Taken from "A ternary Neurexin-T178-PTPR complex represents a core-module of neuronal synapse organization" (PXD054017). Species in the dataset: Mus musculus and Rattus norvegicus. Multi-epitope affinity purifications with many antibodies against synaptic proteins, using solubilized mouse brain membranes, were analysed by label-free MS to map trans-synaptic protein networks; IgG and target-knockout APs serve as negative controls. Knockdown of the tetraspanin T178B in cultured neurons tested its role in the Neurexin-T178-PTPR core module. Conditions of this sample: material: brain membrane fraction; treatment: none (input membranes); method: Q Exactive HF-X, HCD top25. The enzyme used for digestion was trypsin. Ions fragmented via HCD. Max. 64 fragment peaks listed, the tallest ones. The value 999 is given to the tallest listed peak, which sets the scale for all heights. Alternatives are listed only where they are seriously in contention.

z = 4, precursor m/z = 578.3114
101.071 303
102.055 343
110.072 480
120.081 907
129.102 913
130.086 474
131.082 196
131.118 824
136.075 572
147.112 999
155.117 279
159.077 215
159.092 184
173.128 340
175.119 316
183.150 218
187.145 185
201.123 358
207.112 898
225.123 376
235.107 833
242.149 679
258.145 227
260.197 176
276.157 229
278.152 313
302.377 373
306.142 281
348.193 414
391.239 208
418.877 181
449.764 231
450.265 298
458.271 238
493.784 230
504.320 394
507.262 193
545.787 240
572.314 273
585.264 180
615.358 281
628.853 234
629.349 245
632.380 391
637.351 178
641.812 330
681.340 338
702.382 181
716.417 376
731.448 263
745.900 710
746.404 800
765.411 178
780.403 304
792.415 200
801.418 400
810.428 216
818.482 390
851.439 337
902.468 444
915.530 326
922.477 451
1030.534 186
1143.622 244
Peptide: LPM[+15.9949]ASSLEHGKDLPSVQLLMK - 99%
PTMs: oxidation on M3
Molecular formula: C101H172N26O31S2
Monoisotopic mass: 2309.2123 Da
Error: +1.8 ppm
Cleavages seen: 10 of 20
Observed mass: 2309.216 Da
Order not shown by the fragments: L1-K11
What each peak is: 147.112 [y1], 278.152 [y2], 391.239 [y3], 504.320 [y4], 632.380 [y5], 731.448 [y6], 818.482 [y7], 915.530 [y8], 458.271 [y8^2+], 1143.622 [y10], 572.314 [y10^2+], 641.812 [b12^2+], 129.102 [y1-H2O], 130.086 [y1-NH3], 615.358 [y5-NH3], 449.764 [y8-NH3^2+], 585.264 [b6-H2O], 183.150 [a2], 101.071 [Q immonium], 102.055 [E immonium], 110.072 [H immonium]